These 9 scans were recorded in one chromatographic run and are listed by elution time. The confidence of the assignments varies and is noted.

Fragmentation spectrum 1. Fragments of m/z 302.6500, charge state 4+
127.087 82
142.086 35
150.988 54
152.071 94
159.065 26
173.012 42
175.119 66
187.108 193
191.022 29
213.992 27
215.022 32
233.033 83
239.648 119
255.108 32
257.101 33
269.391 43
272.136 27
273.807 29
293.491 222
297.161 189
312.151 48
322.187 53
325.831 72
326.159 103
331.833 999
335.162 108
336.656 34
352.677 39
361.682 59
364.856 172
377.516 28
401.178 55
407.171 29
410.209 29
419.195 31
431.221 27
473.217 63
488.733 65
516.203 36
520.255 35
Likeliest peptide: DVDREDRFR [firm]
Matched intensity: 66%
Species: Homo sapiens
Peak annotations:
* 331.83 = y(7)+++
* 293.49 = y(6)+++
* 187.11 = a(2)+
* 297.16 = y(4)++
* 364.86 = y(8)+++
* 239.65 = y(3)++
* 175.12 = y(1)+
* 488.73 = y(7)-NH3++
* 361.68 = y(5)++
* 401.18 = int(DRE)
* 322.19 = y(2)+
* 352.68 = y(5)-H2O++
* 516.20 = int(DRED)
* 272.14 = int(DR)
* 431.22 = y(6)-NH3++

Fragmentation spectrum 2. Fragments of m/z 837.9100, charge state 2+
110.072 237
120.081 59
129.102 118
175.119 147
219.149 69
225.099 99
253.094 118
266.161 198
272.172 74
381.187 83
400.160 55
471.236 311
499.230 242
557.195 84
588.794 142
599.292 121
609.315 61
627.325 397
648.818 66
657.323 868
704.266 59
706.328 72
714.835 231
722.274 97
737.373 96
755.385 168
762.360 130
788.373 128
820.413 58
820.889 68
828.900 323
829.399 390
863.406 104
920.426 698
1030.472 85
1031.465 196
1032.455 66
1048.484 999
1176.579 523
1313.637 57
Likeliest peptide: VFDHKQGTYGGYFR [firm]
Matched intensity: 91%
Peak annotations:
* 1048.48 = y(9)+
* 657.32 = y(11)++
* 920.43 = y(8)+
* 1176.58 = y(10)+
* 627.33 = b(5)+
* 829.40 = prec-NH3++
* 828.90 = prec-H2O++
* 471.24 = a(4)+
* 499.23 = b(4)+
* 110.07 = imm. H
* 714.84 = y(12)++
* 266.16 = int(HK)
* 1031.47 = y(9)-NH3+
* 755.39 = b(6)+
* 175.12 = y(1)+
* 588.79 = y(10)++
* 762.36 = y(6)+
* 788.37 = y(13)++
* 599.29 = y(5)+
* 253.09 = int(DH)
* 863.41 = y(7)+
* 225.10 = int(DH-CO)
* 737.37 = b(6)-H2O+
* 1030.47 = y(9)-H2O+
* 381.19 = int(DHK)
* 706.33 = y(12)-NH3++
* 219.15 = a(2)+
* 609.32 = b(5)-H2O+
* 120.08 = imm. F
* 1313.64 = y(11)+
* 400.16 = int(FDH)

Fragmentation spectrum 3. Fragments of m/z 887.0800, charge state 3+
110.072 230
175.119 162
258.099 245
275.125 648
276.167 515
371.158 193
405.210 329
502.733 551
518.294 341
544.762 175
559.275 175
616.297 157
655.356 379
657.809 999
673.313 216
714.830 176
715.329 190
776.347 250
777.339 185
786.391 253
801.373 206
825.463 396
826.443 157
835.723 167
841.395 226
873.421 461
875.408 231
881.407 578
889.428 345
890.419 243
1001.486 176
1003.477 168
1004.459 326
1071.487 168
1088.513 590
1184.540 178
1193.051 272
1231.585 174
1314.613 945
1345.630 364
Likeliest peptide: HHNQSTAIN(deam)LNNPESQSMHLETR [fair]; else HHNQ(deam)STAINLNNPESQSMHLETR [speculative]; else HHN(deam)QSTAINLNNPESQSMHLETR [speculative]
Same sequence; the site is what is uncertain.
Species: Homo sapiens
Peak annotations (top candidate):
* 657.81 = y(11)++
* 1314.61 = y(11)+
* 275.13 = b(2)+
* 1088.51 = y(9)+
* 881.41 = prec-NH3+++
* 502.73 = b(9)++
* 276.17 = y(2)+
* 873.42 = y(7)+
* 655.36 = y(5)+
* 1345.63 = b(12)+
* 889.43 = b(8)+
* 518.29 = y(4)+
* 405.21 = y(3)+
* 1004.46 = b(9)+
* 1193.05 = y(21)++
* 786.39 = y(6)+
* 776.35 = b(7)+
* 110.07 = imm. H
* 841.40 = y(22)+++
* 673.31 = b(12)++
* 371.16 = b(3)-H2O+
* 715.33 = y(12)++ isotope
* 1184.54 = y(21)-NH3++
* 1001.49 = y(8)+
* 714.83 = y(12)++
* 559.28 = b(10)++
* 544.76 = y(9)++
* 1231.59 = b(11)+
* 1071.49 = b(19)++
* 175.12 = y(1)+
* 616.30 = b(11)++

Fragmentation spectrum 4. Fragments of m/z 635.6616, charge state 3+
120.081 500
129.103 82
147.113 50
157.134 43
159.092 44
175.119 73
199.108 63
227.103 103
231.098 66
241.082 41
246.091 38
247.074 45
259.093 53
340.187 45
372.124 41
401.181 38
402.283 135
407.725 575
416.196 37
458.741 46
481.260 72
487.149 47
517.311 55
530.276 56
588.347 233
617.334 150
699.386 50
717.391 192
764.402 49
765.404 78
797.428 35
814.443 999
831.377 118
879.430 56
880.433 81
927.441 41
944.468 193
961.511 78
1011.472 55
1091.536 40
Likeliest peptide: MNGKVWDLFPEADKVR [firm]
Matched intensity: 78%
Peak annotations:
* 814.44 = y(7)+
* 407.73 = y(7)++
* 120.08 = imm. F
* 588.35 = y(5)+
* 944.47 = b(8)+
* 717.39 = y(6)+
* 402.28 = y(3)+
* 831.38 = b(7)+
* 227.10 = int(PE)
* 961.51 = y(8)+
* 175.12 = y(1)+
* 481.26 = y(8)++
* 199.11 = int(PE-CO)
* 530.28 = b(5)+
* 517.31 = y(4)+
* 699.39 = y(6)-H2O+
* 159.09 = imm. W
* 927.44 = b(8)-NH3+
* 1091.54 = b(9)+
* 246.09 = b(2)+
* 401.18 = int(VWD)
* 416.20 = b(7)++

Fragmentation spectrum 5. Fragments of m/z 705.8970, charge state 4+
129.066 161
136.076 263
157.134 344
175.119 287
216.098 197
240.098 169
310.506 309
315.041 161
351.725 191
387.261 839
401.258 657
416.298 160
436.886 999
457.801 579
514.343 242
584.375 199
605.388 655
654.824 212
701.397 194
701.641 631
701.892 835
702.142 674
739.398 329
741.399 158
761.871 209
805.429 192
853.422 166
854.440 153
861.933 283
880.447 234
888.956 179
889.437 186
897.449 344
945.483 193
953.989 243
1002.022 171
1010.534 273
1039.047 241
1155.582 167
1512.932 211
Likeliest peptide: VVRLHPVILASIVDSYERRNEGAAR [good]
Matched intensity: 74%
Species: Homo sapiens
Peak annotations:
* 436.89 = y(11)+++
* 701.89 = prec-NH3++++ isotope
* 702.14 = prec-NH3++++ 2nd isotope
* 401.26 = b(7)++
* 605.39 = b(5)+
* 701.64 = prec-NH3++++
* 457.80 = b(8)++
* 897.45 = y(16)++
* 739.40 = y(20)+++
* 310.51 = y(8)+++
* 175.12 = y(1)+
* 861.93 = y(15)++
* 1010.53 = y(18)++
* 136.08 = imm. Y
* 953.99 = y(17)++
* 514.34 = b(9)++
* 654.82 = y(11)++
* 1512.93 = b(14)+
* 761.87 = y(13)++
* 584.38 = b(11)-H2O++
* 701.40 = prec-H2O++++
* 945.48 = y(17)-NH3++
* 351.73 = b(6)++
* 1002.02 = y(18)-NH3++
* 853.42 = y(15)-NH3++
* 129.07 = int(GA)

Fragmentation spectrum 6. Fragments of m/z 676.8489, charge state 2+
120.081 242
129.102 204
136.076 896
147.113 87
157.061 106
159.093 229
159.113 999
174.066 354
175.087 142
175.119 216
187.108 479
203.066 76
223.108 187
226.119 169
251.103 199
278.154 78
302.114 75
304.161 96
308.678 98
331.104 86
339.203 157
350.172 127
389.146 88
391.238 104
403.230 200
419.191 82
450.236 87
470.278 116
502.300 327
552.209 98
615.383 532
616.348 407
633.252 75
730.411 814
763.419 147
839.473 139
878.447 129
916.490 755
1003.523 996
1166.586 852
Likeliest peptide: SVYSWDIVVQ(deam)R [firm]
Matched intensity: 74%
Species: Homo sapiens
Peak annotations:
* 159.11 = a(2)+
* 1003.52 = y(8)+
* 136.08 = imm. Y
* 1166.59 = y(9)+
* 730.41 = y(6)+
* 916.49 = y(7)+
* 615.38 = y(5)+
* 187.11 = b(2)+
* 502.30 = y(4)+
* 159.09 = imm. W
* 175.12 = y(1)+
* 403.23 = y(3)+
* 251.10 = int(YS)
* 223.11 = int(YS-CO)
* 350.17 = b(3)+
* 552.21 = int(YSWD)
* 304.16 = y(2)+
* 389.15 = int(SWD)
* 450.24 = y(7)-NH3++
* 419.19 = b(4)-H2O+
* 302.11 = int(WD)

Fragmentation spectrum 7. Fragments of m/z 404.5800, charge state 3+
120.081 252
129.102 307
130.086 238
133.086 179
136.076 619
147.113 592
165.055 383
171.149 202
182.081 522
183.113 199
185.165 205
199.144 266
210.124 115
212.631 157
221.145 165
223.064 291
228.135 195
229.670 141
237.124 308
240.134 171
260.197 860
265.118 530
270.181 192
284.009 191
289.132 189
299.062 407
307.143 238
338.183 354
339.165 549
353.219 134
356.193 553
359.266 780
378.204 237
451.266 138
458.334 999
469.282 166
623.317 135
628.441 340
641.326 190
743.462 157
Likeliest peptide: QVQIDGLVVLK [good]
Matched intensity: 58%
Species: Homo sapiens
Peak annotations:
* 458.33 = y(4)+
* 260.20 = y(2)+
* 359.27 = y(3)+
* 147.11 = y(1)+
* 356.19 = b(3)+
* 339.17 = b(3)-NH3+
* 338.18 = b(3)-H2O+
* 628.44 = y(6)+
* 129.10 = y(1)-H2O+
* 199.14 = int(VV)
* 130.09 = y(1)-NH3+
* 171.15 = int(VV-CO)
* 228.14 = b(2)+
* 270.18 = int(GLV)
* 641.33 = b(6)+
* 469.28 = b(4)+
* 743.46 = y(7)+
* 229.67 = y(4)++
* 451.27 = b(4)-H2O+
* 623.32 = b(6)-H2O+
* 210.12 = b(2)-H2O+

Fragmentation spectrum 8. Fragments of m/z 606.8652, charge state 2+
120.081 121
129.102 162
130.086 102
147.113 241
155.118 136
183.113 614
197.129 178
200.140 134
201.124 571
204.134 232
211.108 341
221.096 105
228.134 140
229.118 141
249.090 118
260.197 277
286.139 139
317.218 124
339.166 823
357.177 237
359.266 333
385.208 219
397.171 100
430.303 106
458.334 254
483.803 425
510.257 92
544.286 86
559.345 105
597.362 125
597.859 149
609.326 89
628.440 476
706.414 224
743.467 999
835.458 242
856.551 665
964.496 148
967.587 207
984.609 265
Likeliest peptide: Q(deam)VQIDGLVVLK [firm]
Matched intensity: 71%
Species: Homo sapiens
Peak annotations:
* 743.47 = y(7)+
* 339.17 = b(3)-H2O+
* 856.55 = y(8)+
* 201.12 = a(2)+
* 628.44 = y(6)+
* 483.80 = y(9)-H2O++
* 211.11 = b(2)-H2O+
* 359.27 = y(3)+
* 260.20 = y(2)+
* 984.61 = y(9)+
* 458.33 = y(4)+
* 147.11 = y(1)+
* 357.18 = b(3)+
* 385.21 = int(DGLV)
* 967.59 = y(9)-NH3+
* 129.10 = y(1)-H2O+
* 597.86 = prec-H2O++
* 229.12 = b(2)+
* 228.13 = int(VQ)
* 286.14 = int(IDG)
* 200.14 = int(VQ-CO)
* 130.09 = y(1)-NH3+

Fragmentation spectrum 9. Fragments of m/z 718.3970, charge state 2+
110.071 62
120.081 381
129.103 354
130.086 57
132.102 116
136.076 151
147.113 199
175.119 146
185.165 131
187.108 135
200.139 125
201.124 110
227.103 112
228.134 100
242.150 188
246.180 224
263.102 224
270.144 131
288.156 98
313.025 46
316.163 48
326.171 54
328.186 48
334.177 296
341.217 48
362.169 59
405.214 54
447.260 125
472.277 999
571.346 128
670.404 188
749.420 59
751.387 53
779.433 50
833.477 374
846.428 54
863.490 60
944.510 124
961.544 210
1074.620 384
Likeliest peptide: FN(deam)VLQYVVPEVK [firm]
Matched intensity: 72%
Species: Homo sapiens
Peak annotations:
* 472.28 = y(4)+
* 1074.62 = y(9)+
* 120.08 = imm. F
* 833.48 = y(7)+
* 129.10 = y(1)-H2O+
* 334.18 = a(3)+
* 246.18 = y(2)+
* 263.10 = b(2)+
* 961.54 = y(8)+
* 147.11 = y(1)+
* 242.15 = int(LQ)
* 136.08 = imm. Y
* 571.35 = y(5)+
* 944.51 = y(8)-NH3+
* 227.10 = int(PE)
* 362.17 = b(3)+
* 130.09 = y(1)-NH3+
* 405.21 = int(LQY)
* 326.17 = int(VPE)
* 328.19 = int(N(deam)VL)
* 341.22 = int(VLQ)

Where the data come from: Species sampled: Homo sapiens. Protease for the digest: trypsin. Precursors were fragmented using HCD.